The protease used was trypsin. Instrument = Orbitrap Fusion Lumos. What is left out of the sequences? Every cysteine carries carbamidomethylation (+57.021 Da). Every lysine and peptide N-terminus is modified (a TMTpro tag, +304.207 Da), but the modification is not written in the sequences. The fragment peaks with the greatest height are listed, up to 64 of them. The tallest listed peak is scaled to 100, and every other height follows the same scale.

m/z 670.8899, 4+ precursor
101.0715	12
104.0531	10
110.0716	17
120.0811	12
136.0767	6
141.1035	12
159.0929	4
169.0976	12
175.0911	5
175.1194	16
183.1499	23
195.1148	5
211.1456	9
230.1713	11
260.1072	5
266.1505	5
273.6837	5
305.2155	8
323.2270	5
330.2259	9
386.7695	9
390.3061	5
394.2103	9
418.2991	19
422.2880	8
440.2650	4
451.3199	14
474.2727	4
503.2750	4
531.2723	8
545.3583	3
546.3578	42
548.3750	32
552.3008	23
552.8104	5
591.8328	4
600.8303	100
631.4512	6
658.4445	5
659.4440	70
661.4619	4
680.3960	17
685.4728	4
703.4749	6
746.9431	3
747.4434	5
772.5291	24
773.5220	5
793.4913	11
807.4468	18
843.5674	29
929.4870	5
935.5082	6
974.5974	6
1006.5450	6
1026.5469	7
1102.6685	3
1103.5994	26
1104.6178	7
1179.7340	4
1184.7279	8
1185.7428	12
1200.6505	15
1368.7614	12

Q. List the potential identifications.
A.
* IQLIAMQPIPAPPAQHPVLADR (almost certain, 99%)

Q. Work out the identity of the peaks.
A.
600.8303 y11^2+
659.4440 b3
546.3578 b2
843.5674 b5
1103.5994 y10
772.5291 b4
552.3008 y10^2+
183.1499 int(PI-CO)
418.2991 b1
807.4468 y7
110.0716 H immonium
175.1194 y1
1200.6505 y11
169.0976 int(PA)
101.0715 Q immonium
141.1035 int(PA-CO)
104.0531 M immonium
394.2103 int(PPAQ)
211.1456 int(PI)
531.2723 int(PPAQH)
305.2155 intact tag
1006.5450 y9
935.5082 y8
974.5974 b6
631.4512 a3
266.1505 int(PAP)
195.1148 int(PP)
260.1072 int(MQ)
390.3061 a1
474.2727 y4
1102.6685 b7

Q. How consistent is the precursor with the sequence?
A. The calculated value is m/z 670.8878, and the resulting error is +3.2 ppm.

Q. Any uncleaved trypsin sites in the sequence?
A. There are none.